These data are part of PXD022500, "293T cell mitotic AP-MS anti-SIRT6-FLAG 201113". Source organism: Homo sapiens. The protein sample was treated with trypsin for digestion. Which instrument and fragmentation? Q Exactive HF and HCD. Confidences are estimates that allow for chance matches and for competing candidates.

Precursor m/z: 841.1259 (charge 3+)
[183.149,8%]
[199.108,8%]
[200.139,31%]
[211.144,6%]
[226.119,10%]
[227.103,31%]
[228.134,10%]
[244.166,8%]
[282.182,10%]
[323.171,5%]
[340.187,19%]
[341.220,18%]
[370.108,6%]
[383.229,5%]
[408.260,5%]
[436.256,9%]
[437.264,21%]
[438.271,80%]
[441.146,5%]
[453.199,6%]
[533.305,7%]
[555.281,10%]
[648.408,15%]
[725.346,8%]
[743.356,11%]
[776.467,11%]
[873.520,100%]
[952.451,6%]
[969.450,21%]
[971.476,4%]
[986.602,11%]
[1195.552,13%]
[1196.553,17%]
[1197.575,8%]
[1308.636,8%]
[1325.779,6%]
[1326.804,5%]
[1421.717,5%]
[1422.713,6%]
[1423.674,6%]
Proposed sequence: [+57.0215]-GIPLATGDTSPEPELLPGAPLPPPK [0.30]
Peaks accounted for: 244.166 is y2 +PK; 341.220 is y3 +P; 648.408 is y6 +PLP; 776.467 is y8 +GA; 873.520 is y9 +P; 437.264 is y9++; 986.602 is y10 +L; 1325.779 is y13 +PEL; 228.134 is b2 +[+57.0215]-GI; 438.271 is b4 +PL; 200.139 is a2; 183.149 is IP-CO internal; 199.108 is PE-CO internal; 211.144 is IP internal; 226.119 is PGA internal; 227.103 is PE internal; 282.182 is PLA internal; 323.171 is PGAP internal; 340.187 is PEL internal; 383.229 is PLAT internal; 436.256 is PGAPL internal; 453.199 is PEPE internal; 533.305 is PGAPLP internal; 555.281 is PLATGD internal